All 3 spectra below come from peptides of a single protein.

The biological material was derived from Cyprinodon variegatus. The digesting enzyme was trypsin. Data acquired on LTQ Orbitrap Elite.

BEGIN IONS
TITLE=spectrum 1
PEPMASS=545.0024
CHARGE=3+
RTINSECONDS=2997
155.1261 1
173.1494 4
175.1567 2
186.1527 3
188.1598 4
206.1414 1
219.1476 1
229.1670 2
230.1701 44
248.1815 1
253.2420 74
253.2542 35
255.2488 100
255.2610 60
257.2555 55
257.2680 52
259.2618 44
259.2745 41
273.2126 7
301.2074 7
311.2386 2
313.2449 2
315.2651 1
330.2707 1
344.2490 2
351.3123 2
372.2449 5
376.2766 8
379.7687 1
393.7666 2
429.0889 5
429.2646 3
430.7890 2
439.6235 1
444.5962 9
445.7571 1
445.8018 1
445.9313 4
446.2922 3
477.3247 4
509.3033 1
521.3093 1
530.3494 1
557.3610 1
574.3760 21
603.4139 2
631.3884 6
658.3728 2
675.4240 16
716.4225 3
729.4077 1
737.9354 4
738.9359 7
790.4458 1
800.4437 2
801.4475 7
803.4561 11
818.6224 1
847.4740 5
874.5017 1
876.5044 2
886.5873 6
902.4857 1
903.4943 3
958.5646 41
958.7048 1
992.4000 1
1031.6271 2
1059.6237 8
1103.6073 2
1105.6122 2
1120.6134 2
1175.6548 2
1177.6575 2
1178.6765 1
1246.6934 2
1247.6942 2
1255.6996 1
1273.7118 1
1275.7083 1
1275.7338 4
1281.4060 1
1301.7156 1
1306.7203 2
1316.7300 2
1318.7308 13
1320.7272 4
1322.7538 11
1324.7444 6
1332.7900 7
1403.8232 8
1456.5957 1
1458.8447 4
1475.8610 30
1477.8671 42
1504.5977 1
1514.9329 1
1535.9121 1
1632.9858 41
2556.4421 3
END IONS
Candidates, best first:
  [+229.1629]-AAGK[+229.1629]GDTPTK[+229.1629] | 99%
Labelled peaks: tag ion = 230.1701, a1 = 273.2126, b1 = 301.2074, a2 = 344.2490, b2 = 372.2449, y1 = 376.2766, b4^2 = 393.7666, b3 = 429.2646, y2 = 477.3247, b7-H2O^2 = 521.3093, y3 = 574.3760, y4 = 675.4240, y5 = 790.4458, y6 = 847.4740, b6 = 958.5646, a7 = 1031.6271, b7 = 1059.6237, y9 = 1332.7900, precursor = 1632.9858

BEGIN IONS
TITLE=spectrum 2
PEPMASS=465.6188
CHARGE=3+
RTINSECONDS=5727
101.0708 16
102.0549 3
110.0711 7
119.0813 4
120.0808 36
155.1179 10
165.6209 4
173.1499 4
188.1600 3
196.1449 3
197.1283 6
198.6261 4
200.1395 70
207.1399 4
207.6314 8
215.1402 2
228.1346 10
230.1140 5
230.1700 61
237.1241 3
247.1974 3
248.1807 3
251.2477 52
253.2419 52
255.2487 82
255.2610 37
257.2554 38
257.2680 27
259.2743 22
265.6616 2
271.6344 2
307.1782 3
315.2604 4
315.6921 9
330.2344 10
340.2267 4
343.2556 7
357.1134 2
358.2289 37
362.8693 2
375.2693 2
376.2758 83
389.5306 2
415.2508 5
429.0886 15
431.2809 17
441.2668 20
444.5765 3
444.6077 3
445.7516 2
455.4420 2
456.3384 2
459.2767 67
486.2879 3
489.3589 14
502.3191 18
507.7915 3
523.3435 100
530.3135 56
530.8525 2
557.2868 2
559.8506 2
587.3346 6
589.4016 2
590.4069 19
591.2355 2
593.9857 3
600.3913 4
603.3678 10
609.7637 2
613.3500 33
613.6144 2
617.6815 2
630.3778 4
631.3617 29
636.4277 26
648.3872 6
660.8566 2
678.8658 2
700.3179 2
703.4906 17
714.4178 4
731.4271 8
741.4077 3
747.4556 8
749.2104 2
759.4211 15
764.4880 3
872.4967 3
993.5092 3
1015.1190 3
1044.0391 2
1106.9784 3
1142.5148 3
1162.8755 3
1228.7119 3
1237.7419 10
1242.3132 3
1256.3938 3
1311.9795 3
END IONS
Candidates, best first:
  [+229.1629]-QTATQLFK[+229.1629] | 99%
Labelled peaks: Q immonium = 101.0708, F immonium = 120.0808, internal TQ = 230.1140, tag ion = 230.1700, a1 = 330.2344, b1 = 358.2289, y1 = 376.2758, a2 = 431.2809, b2-H2O = 441.2668, b2 = 459.2767, a3 = 502.3191, y2 = 523.3435, b3 = 530.3135, a4 = 603.3678, b4-H2O = 613.3500, b4 = 631.3617, y3 = 636.4277, a5 = 731.4271, b5-H2O = 741.4077, y4-NH3 = 747.4556, b5 = 759.4211, y4 = 764.4880, b6 = 872.4967

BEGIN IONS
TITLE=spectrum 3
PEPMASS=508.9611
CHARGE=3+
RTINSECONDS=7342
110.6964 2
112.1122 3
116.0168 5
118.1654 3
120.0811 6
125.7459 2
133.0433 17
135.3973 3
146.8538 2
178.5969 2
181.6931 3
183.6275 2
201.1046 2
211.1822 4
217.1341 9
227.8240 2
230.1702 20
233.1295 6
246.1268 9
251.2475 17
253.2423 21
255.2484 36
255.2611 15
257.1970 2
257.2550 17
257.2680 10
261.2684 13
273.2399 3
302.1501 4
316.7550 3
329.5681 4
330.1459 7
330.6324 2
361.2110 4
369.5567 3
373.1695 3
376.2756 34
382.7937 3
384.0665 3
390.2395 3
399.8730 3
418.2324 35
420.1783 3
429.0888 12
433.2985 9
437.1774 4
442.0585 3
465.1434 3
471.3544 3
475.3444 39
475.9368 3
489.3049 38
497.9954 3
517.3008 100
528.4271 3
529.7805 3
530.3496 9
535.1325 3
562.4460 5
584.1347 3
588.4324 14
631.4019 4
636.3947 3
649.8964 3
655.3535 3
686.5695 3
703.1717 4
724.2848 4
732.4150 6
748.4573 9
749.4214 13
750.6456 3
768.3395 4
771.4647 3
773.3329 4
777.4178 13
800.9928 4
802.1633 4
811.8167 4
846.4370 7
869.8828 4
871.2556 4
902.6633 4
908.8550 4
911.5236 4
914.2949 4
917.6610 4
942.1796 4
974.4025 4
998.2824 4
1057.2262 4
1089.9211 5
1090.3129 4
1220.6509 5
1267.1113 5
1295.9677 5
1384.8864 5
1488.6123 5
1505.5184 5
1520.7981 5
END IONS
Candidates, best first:
  [+229.1629]-MGVPYC[+57.0215]IVK[+229.1629] | 99%
Labelled peaks: C(cam) immonium = 133.0433, tag ion = 230.1702, b1 = 361.2110, y1 = 376.2756, a2 = 390.2395, b2 = 418.2324, y2 = 475.3444, a3 = 489.3049, b3 = 517.3008, y3 = 588.4324, y4 = 748.4573, a5 = 749.4214, b5 = 777.4178, y5 = 911.5236

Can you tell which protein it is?
60S ribosomal protein L7a (A0A3Q2E8Q3).

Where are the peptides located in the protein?
QTATQLFK (98-105), AAGKGDTPTK (130-139), MGVPYCIVK (185-193).

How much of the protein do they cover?
27 of 274 residues covered (10%).